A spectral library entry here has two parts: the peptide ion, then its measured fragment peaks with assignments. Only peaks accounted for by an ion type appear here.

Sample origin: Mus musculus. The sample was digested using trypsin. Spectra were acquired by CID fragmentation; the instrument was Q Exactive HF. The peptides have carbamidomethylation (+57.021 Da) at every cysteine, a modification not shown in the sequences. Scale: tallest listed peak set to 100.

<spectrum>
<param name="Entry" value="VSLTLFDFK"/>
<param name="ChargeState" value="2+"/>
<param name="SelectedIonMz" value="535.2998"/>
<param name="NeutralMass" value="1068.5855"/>
<mzs>294.180 383.229 409.200 556.277 669.362 752.394 758.412 770.411 883.500 970.529</mzs>
<intensities>10 9 29 73 94 15 10 97 33 100</intensities>
<ann>"y2" "b4-18" "y3" "y4" "y5" "y6-18" "b7-18" "y6" "y7" "y8"</ann>
</spectrum>
Match confidence: confident, 99%

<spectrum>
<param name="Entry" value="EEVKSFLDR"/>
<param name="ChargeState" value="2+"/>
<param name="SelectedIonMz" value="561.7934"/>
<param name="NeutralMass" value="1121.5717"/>
<mzs>386.200 403.230 550.296 573.293 637.334 765.428 847.460 993.539</mzs>
<intensities>16 17 74 17 100 62 13 18</intensities>
<ann>"y3-17" "y3" "y4" "b5" "y5" "y6" "y7-17" "y8"</ann>
</spectrum>
Match confidence: confident, 99%